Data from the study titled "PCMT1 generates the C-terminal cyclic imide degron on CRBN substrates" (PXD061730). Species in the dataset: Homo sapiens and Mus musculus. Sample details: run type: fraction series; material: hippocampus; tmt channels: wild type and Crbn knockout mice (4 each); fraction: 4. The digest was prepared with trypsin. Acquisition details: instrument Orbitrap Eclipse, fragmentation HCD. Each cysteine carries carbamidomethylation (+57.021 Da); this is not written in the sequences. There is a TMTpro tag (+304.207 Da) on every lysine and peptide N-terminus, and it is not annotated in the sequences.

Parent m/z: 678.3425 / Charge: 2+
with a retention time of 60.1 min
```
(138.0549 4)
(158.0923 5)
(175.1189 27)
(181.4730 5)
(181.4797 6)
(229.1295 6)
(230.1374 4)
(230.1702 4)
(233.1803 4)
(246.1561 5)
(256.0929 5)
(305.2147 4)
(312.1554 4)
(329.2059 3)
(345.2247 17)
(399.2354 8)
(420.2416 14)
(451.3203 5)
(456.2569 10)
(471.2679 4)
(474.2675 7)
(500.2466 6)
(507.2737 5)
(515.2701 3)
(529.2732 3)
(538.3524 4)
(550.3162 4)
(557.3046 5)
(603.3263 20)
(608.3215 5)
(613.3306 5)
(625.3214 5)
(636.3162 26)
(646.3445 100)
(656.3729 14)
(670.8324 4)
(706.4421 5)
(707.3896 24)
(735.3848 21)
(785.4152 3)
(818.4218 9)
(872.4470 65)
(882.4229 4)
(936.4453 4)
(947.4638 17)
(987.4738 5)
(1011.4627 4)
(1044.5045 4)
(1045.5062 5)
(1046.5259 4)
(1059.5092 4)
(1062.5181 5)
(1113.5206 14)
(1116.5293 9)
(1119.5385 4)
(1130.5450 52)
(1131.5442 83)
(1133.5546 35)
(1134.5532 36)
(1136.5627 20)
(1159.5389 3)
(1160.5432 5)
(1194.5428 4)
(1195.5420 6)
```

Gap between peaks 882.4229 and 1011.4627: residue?
The peaks are 129.0398 apart, matching glutamate (E) with residue mass 129.0426.

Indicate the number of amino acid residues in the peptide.
Number of residues: 9.

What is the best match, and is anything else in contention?
1) DSEVM[Oxidation]EVAR [0.99]

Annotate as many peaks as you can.
y1-NH3 = 158.0923, y1 = 175.1189, y2-NH3 = 229.1295, y2 = 246.1561, cleaved tag = 305.2147, y3 = 345.2247, b1 = 420.2416, y4-H2O = 456.2569, y4 = 474.2675, b2 = 507.2737, y5-CH4SO = 557.3046, a3 = 608.3215, b3 = 636.3162, precursor-CH4SO++ = 646.3445, y6-CH4SO = 656.3729, a4 = 707.3896, b4 = 735.3848, y7-CH4SO = 785.4152, b5-CH4SO = 818.4218, y8-CH4SO = 872.4470, b5 = 882.4229, y8 = 936.4453, b6-CH4SO = 947.4638, b6 = 1011.4627, b7-CH4SO = 1046.5259

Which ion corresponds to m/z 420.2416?
m/z 420.2416, ion b1, the first residue (D), charge 1+.

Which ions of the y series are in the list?
y1, y2, y3, y4 and y8.

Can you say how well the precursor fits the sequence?
Theory gives m/z 678.3434; the error is then -1.4 ppm.